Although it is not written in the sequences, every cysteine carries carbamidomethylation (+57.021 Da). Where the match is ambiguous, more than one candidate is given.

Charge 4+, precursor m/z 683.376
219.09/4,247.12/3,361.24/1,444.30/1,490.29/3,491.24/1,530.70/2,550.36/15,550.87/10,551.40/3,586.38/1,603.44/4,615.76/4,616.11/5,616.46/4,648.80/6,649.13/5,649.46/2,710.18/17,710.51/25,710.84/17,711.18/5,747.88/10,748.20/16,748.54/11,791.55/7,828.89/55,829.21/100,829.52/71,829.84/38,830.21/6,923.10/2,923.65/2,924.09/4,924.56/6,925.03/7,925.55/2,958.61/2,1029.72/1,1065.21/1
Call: FVNEIALVGQAFVKDPDRSVGDLLK
P(correct): 90%
Other candidates: none in contention
PTMs: none
Formula: C124H200N32O37
Intensity explained: 40%
Cleavages seen: 8 of 24
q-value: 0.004
Precursor neutral mass: 2729.475 Da
Order taken from the database: F1-V2, A6-L7, G9-D15, P16-G21, D22-K25
Matched peaks: 219.09 (a2+), 247.12 (b2+), 361.24 (b3+), 490.29 (b4+), 491.24 (b4+ iso1), 550.36 (y10++), 603.44 (b5+), 615.76 (y17+++), 648.80 (y18+++), 710.51 (y20+++), 748.20 (y21+++), 748.54 (b21+++), 829.21 (y23+++)

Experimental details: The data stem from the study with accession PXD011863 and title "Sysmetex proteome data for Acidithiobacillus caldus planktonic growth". This sample is of Acidithiobacillus caldus origin. Conditions of this sample: material: planktonic cells. The proteins were cleaved with trypsin. Run on LTQ Orbitrap Elite. Fragment m/z values are accurate only to about 0.5.